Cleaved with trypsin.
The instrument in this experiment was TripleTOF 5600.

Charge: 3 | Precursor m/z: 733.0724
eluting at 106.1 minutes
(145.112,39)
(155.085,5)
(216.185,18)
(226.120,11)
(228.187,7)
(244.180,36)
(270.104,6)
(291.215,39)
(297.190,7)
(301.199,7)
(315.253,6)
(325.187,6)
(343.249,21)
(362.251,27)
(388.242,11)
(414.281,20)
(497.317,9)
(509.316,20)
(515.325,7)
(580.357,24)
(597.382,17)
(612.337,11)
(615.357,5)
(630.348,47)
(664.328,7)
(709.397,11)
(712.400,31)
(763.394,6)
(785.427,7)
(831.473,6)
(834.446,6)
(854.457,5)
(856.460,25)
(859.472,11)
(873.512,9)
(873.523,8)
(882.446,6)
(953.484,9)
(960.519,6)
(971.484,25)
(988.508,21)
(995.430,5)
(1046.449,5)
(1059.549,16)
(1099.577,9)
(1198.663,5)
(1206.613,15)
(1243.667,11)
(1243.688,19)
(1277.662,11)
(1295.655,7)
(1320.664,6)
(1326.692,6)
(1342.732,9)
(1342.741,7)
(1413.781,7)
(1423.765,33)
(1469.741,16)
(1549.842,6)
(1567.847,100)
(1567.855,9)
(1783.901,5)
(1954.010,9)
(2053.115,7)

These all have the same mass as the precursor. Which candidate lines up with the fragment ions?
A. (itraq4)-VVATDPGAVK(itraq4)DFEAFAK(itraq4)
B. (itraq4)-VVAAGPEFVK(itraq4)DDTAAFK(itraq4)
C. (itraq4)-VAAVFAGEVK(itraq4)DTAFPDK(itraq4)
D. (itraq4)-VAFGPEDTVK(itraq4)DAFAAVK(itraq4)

A. Matched fragment ions of the b and y series: 16 for A, 6 for B, 2 for C and 2 for D.

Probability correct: 99%
Peak assignments:
291.215: y1
362.251: y2
509.316: y3
580.357: y4
709.397: y5
856.460: y6
971.484: y7
1243.688: y8
1342.741: y9
1413.781: y10
1567.855: y12
1783.901: y14
1954.010: y16
244.180: b1
343.249: b2
414.281: b3
515.325: b4
630.348: b5
953.484: y7-H2O
1549.842: y12-H2O
497.317: b4-H2O
612.337: b5-H2O
216.185: a1
315.253: a2
270.104: int(DPG)
325.187: int(PGAV)
597.382: int(PGAVK(itraq4))